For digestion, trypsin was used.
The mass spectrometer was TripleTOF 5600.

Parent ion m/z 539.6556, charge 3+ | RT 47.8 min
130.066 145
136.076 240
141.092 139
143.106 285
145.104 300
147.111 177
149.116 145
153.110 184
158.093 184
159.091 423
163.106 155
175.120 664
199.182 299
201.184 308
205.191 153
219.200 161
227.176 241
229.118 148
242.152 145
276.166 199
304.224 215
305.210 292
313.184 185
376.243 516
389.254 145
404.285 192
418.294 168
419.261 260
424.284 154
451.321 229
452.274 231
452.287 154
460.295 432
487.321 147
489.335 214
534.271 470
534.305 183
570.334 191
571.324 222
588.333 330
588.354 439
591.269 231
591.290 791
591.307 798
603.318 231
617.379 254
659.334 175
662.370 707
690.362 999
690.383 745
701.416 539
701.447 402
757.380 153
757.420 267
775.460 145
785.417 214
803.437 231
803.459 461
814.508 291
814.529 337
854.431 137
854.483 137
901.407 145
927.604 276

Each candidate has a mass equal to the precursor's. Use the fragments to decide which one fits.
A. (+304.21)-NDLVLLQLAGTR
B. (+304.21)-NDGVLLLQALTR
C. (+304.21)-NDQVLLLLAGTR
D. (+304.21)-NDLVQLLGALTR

(+304.21)-NDGVLLLQALTR (B). b and y ions matched: 3 for A, 11 for B, 3 for C and 5 for D.

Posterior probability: 99%
Annotation: [(591.307, "b(3)+"), (690.383, "b(4)+"), (175.120, "y(1)+"), (803.459, "b(5)+"), (588.354, "y(5)+"), (460.295, "y(4)+"), (701.447, "y(6)+"), (814.508, "y(7)+"), (927.604, "y(8)+"), (419.261, "b(1)+"), (571.324, "y(5)-NH3+"), (276.166, "y(2)+"), (570.334, "y(5)-H2O+"), (158.093, "y(1)-NH3+"), (389.254, "y(3)+")]